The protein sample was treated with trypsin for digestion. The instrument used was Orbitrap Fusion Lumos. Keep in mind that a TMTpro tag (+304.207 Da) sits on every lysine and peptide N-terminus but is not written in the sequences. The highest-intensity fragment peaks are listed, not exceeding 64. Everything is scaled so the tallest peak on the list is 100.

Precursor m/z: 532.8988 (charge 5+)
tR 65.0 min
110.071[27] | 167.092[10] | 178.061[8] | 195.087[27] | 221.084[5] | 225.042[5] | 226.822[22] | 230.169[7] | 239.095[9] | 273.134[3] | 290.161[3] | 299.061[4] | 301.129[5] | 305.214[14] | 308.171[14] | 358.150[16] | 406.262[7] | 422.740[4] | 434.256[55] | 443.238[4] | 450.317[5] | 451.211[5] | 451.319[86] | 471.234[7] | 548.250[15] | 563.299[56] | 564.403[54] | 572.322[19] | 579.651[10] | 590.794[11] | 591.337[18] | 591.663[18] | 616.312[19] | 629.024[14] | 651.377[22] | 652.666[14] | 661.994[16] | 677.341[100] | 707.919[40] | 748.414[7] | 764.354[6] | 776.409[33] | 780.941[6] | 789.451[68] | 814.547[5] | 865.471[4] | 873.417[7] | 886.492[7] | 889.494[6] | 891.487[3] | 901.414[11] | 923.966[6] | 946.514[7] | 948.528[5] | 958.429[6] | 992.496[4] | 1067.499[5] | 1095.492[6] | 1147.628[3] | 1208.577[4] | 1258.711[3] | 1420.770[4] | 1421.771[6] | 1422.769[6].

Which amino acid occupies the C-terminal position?
Lysine [K].

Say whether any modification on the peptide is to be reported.
None to report.

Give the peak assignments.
{"immonium H": 110.071, "int. GH-CO": 167.092, "int. GH": 195.087, "int. HY-CO": 273.134, "int. HY": 301.129, "tag ion": 305.214, "int. IGH": 308.171, "int. GHY": 358.150, "a1": 406.262, "b1": 434.256, "y1": 451.319, "int. IGHY": 471.234, "b2": 563.299, "y2": 564.403, "y11(3+)": 572.322, "b13(3+)": 616.312, "y13(3+)": 629.024, "y8(2+)": 651.377, "b14(3+)": 661.994, "b3": 677.341, "y9(2+)": 707.919, "a4": 748.414, "b4": 776.409, "y10-NH3(2+)": 780.941, "y10(2+)": 789.451, "y4": 814.547, "y12(2+)": 886.492, "b5": 889.494, "b13(2+)": 923.966, "b6": 946.514, "b14(2+)": 992.496}

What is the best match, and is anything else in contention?
EENVIGHYITDRDHIIK
Est. probability: 99%
Lower-ranked matches: n/a

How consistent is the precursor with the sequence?
The expected m/z is 532.8989, making the error -0.1 ppm.

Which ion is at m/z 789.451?
The ion observed at m/z 789.451 is y10(2+). It represents the last 10 residues (YITDRDHIIK), charge 2+.

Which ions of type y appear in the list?
y1, y2, y4, y8, y9, y10, y11, y12 and y13.

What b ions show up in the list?
b1, b2, b3, b4, b5, b6, b13 and b14.